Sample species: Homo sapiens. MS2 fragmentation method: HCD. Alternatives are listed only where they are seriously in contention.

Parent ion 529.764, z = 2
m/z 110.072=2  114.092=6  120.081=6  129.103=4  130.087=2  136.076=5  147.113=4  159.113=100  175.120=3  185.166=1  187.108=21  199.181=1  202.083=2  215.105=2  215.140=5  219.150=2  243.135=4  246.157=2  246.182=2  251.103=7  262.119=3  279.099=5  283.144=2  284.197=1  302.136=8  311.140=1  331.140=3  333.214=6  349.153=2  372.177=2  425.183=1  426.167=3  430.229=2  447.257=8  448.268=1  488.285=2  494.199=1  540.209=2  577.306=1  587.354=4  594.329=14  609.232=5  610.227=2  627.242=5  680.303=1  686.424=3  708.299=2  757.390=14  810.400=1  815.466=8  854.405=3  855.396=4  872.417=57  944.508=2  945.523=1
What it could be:
1. SVDYFNSVK - 0.99
Mods: none
Elemental formula: C48H71N11O16
Calculated mass: 1057.5080 Da
Bond coverage: 7 of 8
Protein: Kelch-like protein 10 (KLHL10, Q6JEL2)
Protein's organism: Homo sapiens
Measured neutral mass: 1057.513 Da
Fragment assignments:
ion	m/z
imm(F)	120.081
y1-H2O+	129.103
y1-NH3+	130.087
imm(Y)	136.076
y1+	147.113
a2+	159.113
b2+	187.108
internal NS	202.083
internal VD	215.105
y2+	246.182
internal DY-CO	251.103
internal FN	262.119
internal DY	279.099
internal YF-CO	283.144
b3+	302.136
internal YF	311.140
internal FNS-H2O	331.140
y3+	333.214
internal FNS	349.153
internal YFN	425.183
internal DYF	426.167
y4-NH3+	430.229
y4+	447.257
internal DYFN	540.209
y5-NH3+	577.306
y5+	594.329
b6-H2O+	708.299
y6+	757.390
y7-H2O+	854.405
y7-NH3+	855.396
y7+	872.417